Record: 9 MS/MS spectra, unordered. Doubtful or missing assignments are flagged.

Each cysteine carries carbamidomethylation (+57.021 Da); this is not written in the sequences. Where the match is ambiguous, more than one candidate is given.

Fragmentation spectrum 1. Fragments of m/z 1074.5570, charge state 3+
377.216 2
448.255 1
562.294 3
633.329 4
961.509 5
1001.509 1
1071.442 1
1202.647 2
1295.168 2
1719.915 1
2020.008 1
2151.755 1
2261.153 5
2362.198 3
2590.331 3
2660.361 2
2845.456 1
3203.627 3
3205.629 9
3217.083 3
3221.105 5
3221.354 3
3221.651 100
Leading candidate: LDK(hib)FAAEHTIFASNTSSLQITNIANATTR 0.25
Annotated peaks:
377.216,y3
448.255,y4
562.294,y5
633.329,y6
961.509,y9
1001.509,b18-H2O++
1202.647,y11
1295.168,b23++
2020.008,b18
2261.153,b20
2362.198,b21
2660.361,b24
2845.456,b26
3221.651,prec

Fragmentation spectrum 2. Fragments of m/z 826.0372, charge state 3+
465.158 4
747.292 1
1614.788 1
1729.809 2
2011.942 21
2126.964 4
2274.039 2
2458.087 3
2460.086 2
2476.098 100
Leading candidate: SDFDPGQDTYQHPPK(gg)DSSGQR 0.35
Annotated peaks:
465.158,b4
747.292,b7
1614.788,y13
1729.809,y14
2011.942,y17
2126.964,y18
2274.039,y19
2476.098,prec

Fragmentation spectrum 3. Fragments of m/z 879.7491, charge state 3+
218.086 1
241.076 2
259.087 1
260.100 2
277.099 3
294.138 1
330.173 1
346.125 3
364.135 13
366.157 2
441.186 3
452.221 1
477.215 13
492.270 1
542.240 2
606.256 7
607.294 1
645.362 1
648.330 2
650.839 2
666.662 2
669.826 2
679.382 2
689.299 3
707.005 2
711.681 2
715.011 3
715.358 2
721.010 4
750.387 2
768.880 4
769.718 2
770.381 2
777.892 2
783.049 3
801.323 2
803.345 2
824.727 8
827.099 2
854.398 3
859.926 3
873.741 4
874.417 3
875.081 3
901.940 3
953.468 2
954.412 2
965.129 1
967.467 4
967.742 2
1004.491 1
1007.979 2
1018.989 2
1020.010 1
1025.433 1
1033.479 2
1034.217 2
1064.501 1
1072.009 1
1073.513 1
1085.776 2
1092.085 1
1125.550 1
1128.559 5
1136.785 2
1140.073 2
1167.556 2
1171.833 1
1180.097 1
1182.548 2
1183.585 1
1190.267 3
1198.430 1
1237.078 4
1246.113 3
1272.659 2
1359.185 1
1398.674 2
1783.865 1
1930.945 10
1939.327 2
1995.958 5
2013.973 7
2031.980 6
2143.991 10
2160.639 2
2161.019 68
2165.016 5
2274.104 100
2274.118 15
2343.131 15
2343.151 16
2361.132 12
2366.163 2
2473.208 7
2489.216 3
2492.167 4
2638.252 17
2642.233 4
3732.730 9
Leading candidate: EQHPDMSVTK(hib)VVVHQETEISEE 0.40
Annotated peaks:
277.099,y2
346.125,y3-H2O
364.135,y3
477.215,y4
606.256,y5
669.826,b11++
689.299,y6-H2O
768.880,b13++
873.741,prec-H2O+++
1007.979,b17-NH3++
1025.433,b9
1064.501,y18-H2O++
1072.009,b18-H2O++
1073.513,y18++
1128.559,b19-H2O++
1237.078,b21-NH3++
1398.674,y12
1783.865,b15-H2O
1930.945,b16
2013.973,b17-H2O
2031.980,b17
2143.991,b18-NH3
2161.019,b18
2274.104,b19
2343.131,b20-H2O
2361.132,b20

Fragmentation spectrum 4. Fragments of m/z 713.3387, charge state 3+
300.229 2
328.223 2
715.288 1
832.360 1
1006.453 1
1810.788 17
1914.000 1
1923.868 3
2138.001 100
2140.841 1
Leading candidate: K(hib)IFDLQDWSQEDERDK 0.40
Annotated peaks:
300.229,a2
328.223,b2
832.360,y13++
1006.453,y8
1810.788,y14
1923.868,y15
2138.001,prec

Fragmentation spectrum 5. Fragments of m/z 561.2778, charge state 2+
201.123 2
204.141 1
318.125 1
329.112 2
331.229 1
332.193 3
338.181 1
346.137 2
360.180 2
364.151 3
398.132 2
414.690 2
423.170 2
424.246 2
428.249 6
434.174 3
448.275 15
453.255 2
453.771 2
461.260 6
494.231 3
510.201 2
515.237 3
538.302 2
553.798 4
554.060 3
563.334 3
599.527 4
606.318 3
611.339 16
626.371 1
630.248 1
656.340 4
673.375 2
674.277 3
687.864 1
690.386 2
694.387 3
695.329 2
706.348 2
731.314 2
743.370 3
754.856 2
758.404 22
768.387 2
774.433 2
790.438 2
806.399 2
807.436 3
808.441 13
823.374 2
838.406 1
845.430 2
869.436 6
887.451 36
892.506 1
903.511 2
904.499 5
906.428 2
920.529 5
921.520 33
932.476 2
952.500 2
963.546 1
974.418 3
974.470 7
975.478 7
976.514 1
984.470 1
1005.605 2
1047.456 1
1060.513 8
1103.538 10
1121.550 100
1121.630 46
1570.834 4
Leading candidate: FSEFYSK(hib)K 0.70 or FSEFYSKK(hib) 0.15
Annotated peaks, assuming the first:
346.137,b3-H2O
364.151,b3
448.275,y3
611.339,y4
674.277,b5
758.404,y5
869.436,y6-H2O
887.451,y6
974.470,y7
975.478,y7 iso1
1121.550,prec

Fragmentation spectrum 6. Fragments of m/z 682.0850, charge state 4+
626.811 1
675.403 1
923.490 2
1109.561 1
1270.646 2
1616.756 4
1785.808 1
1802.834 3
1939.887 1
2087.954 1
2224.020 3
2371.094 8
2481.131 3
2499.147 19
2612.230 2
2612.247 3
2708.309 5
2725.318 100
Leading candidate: LIQFHFHWGSSDGQGSEHTVNK(hib)K 0.35
Annotated peaks:
675.403,y5
923.490,b7
1109.561,b8
1270.646,y11
1616.756,y15
1785.808,y16-NH3
1802.834,y16
1939.887,y17
2224.020,y19
2371.094,y20
2481.131,y21-H2O
2499.147,y21
2612.230,y22
2725.318,prec

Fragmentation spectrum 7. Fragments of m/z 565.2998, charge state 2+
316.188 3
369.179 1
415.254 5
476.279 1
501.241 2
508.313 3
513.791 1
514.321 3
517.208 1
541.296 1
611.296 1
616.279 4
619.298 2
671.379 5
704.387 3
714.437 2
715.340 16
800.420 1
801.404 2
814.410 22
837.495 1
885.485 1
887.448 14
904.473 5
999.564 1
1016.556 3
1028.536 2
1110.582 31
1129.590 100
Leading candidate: TK(hib)VVVTMEH 0.90
Annotated peaks:
316.188,b2
415.254,b3
514.321,b4
517.208,y4
616.279,y5
714.437,b6
715.340,y6
814.410,y7
1028.536,y8
1129.590,prec

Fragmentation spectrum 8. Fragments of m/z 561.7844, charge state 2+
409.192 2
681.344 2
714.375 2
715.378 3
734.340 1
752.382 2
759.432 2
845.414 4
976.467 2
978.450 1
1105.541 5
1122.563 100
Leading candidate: RK(hib)EVDMMK 0.35
Annotated peaks:
409.192,y3
714.375,b5
845.414,b6
976.467,b7
1122.563,prec

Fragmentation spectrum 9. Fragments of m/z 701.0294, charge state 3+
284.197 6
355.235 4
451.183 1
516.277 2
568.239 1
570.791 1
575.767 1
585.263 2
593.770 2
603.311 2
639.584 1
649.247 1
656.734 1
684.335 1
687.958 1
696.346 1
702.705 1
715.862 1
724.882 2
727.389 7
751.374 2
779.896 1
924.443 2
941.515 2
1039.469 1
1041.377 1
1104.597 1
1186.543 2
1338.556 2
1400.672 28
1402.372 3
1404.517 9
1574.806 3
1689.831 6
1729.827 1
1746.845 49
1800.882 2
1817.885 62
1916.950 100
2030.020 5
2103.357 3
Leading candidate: AIVAGDQNVEYK(hib)GTVWHK 0.90
Annotated peaks:
284.197,b3
355.235,b4
727.389,y6
751.374,b8-H2O
941.515,y7
1104.597,y8
1574.806,y12
1689.831,y13
1729.827,y14-NH3
1746.845,y14
1800.882,b16-NH3
1817.885,b16
1916.950,y16
2030.020,y17

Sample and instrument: Sample organism: Mus musculus. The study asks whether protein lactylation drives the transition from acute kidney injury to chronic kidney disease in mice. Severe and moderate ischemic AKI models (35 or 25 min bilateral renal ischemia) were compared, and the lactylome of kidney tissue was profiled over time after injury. The proteins had been digested by trypsin. The spectra were recorded on timsTOF Pro. Fragment m/z values are singly charged equivalents where a charge could be assigned, and as recorded otherwise.